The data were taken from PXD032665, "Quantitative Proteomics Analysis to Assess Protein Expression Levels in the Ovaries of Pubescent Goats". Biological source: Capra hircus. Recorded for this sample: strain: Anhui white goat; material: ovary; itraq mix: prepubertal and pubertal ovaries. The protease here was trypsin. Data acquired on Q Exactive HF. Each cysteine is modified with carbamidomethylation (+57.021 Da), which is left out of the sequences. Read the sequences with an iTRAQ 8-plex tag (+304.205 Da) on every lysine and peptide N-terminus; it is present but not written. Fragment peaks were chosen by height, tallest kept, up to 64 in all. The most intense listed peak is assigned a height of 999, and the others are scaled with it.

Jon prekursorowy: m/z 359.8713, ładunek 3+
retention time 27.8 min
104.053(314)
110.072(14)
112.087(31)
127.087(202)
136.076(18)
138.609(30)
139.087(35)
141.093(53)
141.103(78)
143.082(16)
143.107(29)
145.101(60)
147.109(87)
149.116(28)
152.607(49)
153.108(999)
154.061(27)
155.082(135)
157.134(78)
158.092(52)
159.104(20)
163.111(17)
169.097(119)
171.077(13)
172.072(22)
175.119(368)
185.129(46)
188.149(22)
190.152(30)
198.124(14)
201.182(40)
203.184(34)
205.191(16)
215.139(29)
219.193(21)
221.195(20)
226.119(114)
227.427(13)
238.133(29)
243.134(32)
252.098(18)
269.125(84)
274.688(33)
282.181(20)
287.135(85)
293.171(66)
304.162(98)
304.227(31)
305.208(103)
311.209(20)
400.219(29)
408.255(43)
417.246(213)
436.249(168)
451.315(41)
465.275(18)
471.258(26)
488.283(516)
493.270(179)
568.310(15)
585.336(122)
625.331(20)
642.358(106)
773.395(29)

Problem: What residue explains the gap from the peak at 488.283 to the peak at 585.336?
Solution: Gap of 97.053 observed, consistent with residue mass 97.053 for proline (P).

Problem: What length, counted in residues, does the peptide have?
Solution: The peptide has 7 residues.

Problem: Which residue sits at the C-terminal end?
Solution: R, arginine.

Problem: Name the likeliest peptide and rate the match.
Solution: MGPAIER 95%

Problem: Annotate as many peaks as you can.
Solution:
imm. M 104.053
imm. R-NH3 112.087
internal-GP-CO 127.087
internal-PA-CO 141.103
internal-GP 155.082
internal-AI-CO 157.134
y1-NH3 158.092
internal-PA 169.097
y1 175.119
internal-AI 185.129
internal-IE-CO 215.139
internal-GPA 226.119
internal-IE 243.134
internal-PAI 282.181
y2-NH3 287.135
y5 2+ 293.171
y2 304.162
y3-NH3 400.219
a1 408.255
y3 417.246
b1 436.249
y4-NH3 471.258
y4 488.283
b2 493.270
y5-NH3 568.310
y5 585.336
y6-NH3 625.331
y6 642.358

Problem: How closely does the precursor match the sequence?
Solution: Compared with the calculated m/z (359.8724), the error amounts to -3.2 ppm.

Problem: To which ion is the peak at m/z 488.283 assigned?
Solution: The ion y4 accounts for m/z 488.283: the last 4 residues (AIER), charge 1+.

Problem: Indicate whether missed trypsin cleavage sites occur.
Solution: No missed sites.

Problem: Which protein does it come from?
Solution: RRM domain-containing protein (A0A8C2P474), residues 544 to 550 (not unique: other genes encoding it, 4).